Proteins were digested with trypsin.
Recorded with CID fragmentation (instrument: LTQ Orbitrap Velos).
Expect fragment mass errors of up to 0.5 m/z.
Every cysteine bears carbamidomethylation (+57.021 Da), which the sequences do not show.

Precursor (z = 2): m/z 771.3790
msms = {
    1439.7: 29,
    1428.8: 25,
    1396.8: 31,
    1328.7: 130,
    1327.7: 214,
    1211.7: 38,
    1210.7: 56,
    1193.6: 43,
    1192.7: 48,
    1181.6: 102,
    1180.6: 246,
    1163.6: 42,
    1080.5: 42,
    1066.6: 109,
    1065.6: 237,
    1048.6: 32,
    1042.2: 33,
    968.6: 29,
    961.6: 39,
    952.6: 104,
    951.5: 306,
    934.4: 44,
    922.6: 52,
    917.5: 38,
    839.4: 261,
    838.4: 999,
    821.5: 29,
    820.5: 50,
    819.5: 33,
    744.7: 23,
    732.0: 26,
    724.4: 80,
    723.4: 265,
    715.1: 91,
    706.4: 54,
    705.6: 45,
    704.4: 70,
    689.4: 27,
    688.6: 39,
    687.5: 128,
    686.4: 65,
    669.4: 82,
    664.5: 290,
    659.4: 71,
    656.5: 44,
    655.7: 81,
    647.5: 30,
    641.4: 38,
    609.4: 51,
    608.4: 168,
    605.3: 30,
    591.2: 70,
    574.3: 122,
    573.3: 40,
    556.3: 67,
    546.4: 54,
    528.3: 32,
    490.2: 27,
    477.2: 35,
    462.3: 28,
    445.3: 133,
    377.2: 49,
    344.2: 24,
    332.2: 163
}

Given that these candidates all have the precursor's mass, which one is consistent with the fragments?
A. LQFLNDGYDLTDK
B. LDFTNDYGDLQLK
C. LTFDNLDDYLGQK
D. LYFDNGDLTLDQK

It is C, LTFDNLDDYLGQK. Match counts for b and y ions: 6 for A, 7 for B, 18 for C and 3 for D.

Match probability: 0.99
Peak annotations: {"332.2": "y3", "344.2": "b3-H2O", "445.3": "y4", "477.2": "b4", "573.3": "b5-H2O", "574.3": "b5-NH3", "608.4": "y5", "609.4": "y5 isotope", "664.5": "y11++", "686.4": "b6-H2O", "687.5": "b6-NH3", "688.6": "b6-NH3 isotope", "704.4": "b6", "706.4": "y6-NH3", "715.1": "y12++", "723.4": "y6", "724.4": "y6 isotope", "819.5": "b7", "838.4": "y7", "839.4": "y7 isotope", "917.5": "b8-NH3", "934.4": "b8", "951.5": "y8", "952.6": "y8 isotope", "1065.6": "y9", "1066.6": "y9 isotope", "1080.5": "b9-NH3", "1163.6": "y10-NH3", "1180.6": "y10", "1181.6": "y10 isotope", "1192.7": "b10-H2O", "1210.7": "b10", "1211.7": "b10 isotope", "1327.7": "y11", "1328.7": "y11 isotope", "1428.8": "y12"}